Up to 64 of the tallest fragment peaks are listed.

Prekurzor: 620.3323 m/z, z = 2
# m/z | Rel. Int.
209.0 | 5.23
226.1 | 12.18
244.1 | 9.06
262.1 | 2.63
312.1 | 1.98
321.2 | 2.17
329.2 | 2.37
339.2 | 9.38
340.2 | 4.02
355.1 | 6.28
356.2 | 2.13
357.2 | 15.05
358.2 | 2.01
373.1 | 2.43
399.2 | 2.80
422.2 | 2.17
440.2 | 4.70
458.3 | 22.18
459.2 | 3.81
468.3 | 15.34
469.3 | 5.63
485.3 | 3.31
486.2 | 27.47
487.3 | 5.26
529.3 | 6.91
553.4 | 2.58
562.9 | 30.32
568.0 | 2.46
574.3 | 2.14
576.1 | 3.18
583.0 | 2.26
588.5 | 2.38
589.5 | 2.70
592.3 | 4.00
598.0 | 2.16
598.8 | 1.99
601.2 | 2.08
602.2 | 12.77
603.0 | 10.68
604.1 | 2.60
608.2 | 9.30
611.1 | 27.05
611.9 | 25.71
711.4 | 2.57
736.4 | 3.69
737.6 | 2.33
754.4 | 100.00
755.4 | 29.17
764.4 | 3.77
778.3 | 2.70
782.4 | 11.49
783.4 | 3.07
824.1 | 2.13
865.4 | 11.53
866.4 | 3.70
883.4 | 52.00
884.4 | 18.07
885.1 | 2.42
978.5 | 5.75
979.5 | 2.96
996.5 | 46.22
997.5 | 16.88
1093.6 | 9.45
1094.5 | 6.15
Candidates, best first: {"N(deam)KIEPQAPVDK": "95%"}
Molecular formula: C54H90N14O19 | Precursor error: -0.5 ppm | Bond coverage: 8 of 10 | Protein match: Glutamine synthetase (glnA1, P9WN39) | Taxon: Mycobacterium tuberculosis | Measured neutral mass: 1238.650 Da | Order taken from the database: P5-Q6, P8-V9
Fragment annotation: 262.1: y2 +DK; 458.3: y4 +PV; 529.3: y5 +A; 754.4: y7 +PQ; 883.4: y8 +E; 996.5: y9 +I; 562.9: y10²⁺ +K; 244.1: b2 +N(deam)K; 357.2: b3 +I; 486.2: b4 +E; 711.4: b6 +PQ; 782.4: b7 +A; 1093.6: b10 +PVD; 736.4: y7-H2O; 865.4: y8-H2O; 226.1: b2-H2O; 339.2: b3-H2O; 468.3: b4-H2O; 764.4: b7-H2O; 611.1: precursor-H2O²⁺; 358.2: b3 isotope; 459.2: y4 isotope; 487.3: b4 isotope; 755.4: y7 isotope; 783.4: b7 isotope; 884.4: y8 isotope; 997.5: y9 isotope; 1094.5: b10 isotope

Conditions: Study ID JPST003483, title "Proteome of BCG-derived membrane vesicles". Taxonomy: Mycobacterium tuberculosis variant bovis BCG. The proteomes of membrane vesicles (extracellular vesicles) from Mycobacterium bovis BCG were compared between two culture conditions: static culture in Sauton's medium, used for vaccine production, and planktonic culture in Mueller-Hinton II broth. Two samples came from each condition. Experimental condition: strain: BCG; material: membrane vesicles; extract: SDS-PAGE in-gel tryptic digest. Digestion enzyme: trypsin. Acquisition was done on LTQ Orbitrap Velos Pro. Fragment masses are of low resolution, good to about 0.5 m/z.